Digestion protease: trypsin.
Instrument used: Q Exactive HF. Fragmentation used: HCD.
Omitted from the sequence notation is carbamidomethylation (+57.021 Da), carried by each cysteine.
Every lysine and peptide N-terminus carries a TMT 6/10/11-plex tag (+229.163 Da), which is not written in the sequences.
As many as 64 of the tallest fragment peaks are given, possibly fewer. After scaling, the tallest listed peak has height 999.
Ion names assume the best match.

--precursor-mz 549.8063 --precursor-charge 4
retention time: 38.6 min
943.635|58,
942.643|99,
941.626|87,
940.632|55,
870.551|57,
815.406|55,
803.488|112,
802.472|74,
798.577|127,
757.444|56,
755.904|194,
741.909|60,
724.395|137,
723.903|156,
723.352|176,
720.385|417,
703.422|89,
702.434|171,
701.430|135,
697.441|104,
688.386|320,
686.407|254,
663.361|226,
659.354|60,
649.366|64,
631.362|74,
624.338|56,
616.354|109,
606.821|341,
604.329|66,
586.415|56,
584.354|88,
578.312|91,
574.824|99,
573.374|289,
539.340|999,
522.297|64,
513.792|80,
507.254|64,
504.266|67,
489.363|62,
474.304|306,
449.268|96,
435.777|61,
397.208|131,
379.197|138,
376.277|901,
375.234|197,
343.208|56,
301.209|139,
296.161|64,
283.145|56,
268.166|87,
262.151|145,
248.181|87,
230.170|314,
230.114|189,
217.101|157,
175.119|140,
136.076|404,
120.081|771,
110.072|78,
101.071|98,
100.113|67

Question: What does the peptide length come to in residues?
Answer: 12 residues long.

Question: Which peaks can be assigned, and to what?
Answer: 120.081 = imm. F; 136.076 = imm. Y; 230.170 = whole tag; 376.277 = y1+; 449.268 = b3++; 513.792 = b4++; 539.340 = y2+; 578.312 = b5++; 606.821 = b6++; 616.354 = int KEE; 663.361 = b7++; 686.407 = y3+; 720.385 = b8++; 755.904 = b9++; 757.444 = y4+

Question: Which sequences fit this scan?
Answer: M(ox)YKEEGLNAFYK, 99%

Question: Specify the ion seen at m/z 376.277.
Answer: The peak at m/z 376.277 comes from y1+, that is, the last residue (K), charge 1+.

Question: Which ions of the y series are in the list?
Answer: y1, y2, y3 and y4.

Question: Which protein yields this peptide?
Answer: Solute carrier family 25 member 3 (Slc25a3, P16036), residues 201 to 212.

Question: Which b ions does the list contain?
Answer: b3, b4, b5, b6, b7, b8 and b9.